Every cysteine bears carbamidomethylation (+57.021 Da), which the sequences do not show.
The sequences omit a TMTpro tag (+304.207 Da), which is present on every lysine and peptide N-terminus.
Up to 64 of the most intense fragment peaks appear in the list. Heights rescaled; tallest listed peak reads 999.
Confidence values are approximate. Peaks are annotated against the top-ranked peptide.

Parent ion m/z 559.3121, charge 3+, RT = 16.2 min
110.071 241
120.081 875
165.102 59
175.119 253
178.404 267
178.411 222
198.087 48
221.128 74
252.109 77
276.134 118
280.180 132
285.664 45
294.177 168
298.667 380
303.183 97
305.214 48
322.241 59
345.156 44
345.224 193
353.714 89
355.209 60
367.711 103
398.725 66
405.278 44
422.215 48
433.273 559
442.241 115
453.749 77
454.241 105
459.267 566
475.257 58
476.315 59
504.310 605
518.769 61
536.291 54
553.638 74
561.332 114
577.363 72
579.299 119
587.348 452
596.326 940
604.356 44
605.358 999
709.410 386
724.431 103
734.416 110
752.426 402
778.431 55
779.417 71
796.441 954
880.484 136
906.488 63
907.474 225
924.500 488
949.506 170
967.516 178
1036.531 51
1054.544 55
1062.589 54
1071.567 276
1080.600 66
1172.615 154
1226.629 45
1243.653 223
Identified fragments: y1 +R 175.119 | y3 +GL 345.224 | y4 +N 459.267 | y5 +H 596.326 | y5++ 298.667 | y6 +L 709.410 | y6++ 355.209 | y7 +S 796.441 | y7++ 398.725 | y8 +Q 924.500 | y9 +F 1071.567 | y9++ 536.291 | y10 +T 1172.615 | y11 +A 1243.653 | b1 +Q 433.273 | b2 +A 504.310 | b3 +T 605.358 | b4 +F 752.426 | b5 +Q 880.484 | b6 +S 967.516 | b7 +L 1080.600 | y4-NH3 442.241 | y5-NH3 579.299 | y7-H2O 778.431 | y7-NH3 779.417 | y8-H2O 906.488 | y8-NH3 907.474 | y8-H2O++ 453.749 | y8-NH3++ 454.241 | y9-NH3 1054.544 | y11-NH3 1226.629 | b3-H2O 587.348 | b4-H2O 734.416 | b6-H2O 949.506 | b7-H2O 1062.589 | a1 405.278 | a2 476.315 | a3 577.363 | a4 724.431 | p-NH3+++ 553.638 | HN internal 252.109 | FQ internal 276.134 | LHNG internal 422.215 | immonium H 110.071 | immonium F 120.081 | tag ion 305.214
Ranking:
1) QATFQSLHNGLR	0.99
Modified residues: only the fixed ones; Theoretical neutral mass: 1674.9126 Da; Mass error: +1.1 ppm; Explained intensity: 87%; Cleavages seen: 10 of 11; From protein: Death domain-containing protein CRADD (CRADD, P78560); Residues: 174-185; Order not fixed by the main ion series: G10-L11

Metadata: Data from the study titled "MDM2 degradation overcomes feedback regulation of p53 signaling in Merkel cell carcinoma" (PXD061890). Organism(s): Homo sapiens. The protease used was trypsin. Fragmentation by HCD; spectra measured on Orbitrap Fusion Lumos.